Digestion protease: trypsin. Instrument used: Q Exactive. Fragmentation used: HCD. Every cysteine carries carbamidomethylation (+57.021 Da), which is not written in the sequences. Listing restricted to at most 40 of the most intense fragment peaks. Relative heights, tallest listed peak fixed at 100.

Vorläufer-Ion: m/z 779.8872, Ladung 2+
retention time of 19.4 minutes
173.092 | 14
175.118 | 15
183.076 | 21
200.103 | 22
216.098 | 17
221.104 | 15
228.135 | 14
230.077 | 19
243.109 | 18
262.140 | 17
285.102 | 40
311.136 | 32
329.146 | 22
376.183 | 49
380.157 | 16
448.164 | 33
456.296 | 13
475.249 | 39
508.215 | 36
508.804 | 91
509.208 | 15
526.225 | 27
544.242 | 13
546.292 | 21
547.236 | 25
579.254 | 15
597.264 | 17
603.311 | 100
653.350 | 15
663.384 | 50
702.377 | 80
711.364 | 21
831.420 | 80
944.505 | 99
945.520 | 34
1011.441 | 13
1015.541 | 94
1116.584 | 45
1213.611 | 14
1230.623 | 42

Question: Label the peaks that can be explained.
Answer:
  262.140 y2 +DK
  376.183 y3 +N
  475.249 y4 +V
  546.292 y5 +A
  603.311 y6 +G
  702.377 y7 +V
  831.420 y8 +E
  944.505 y9 +L
  1015.541 y10 +A
  1116.584 y11 +T
  1230.623 y12 +N
  329.146 b3 +EAQ
  544.242 b5 +NT
  1213.611 y12-NH3
  183.076 b2-H2O
  311.136 b3-H2O
  526.225 b5-H2O
  597.264 b6-H2O
  173.092 a2
  200.103 internal AQ
  216.098 internal NT
  228.135 internal VGA
  230.077 internal ND
  243.109 internal QN

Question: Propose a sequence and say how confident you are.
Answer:
* EAQNTALEVGAVNDK - very high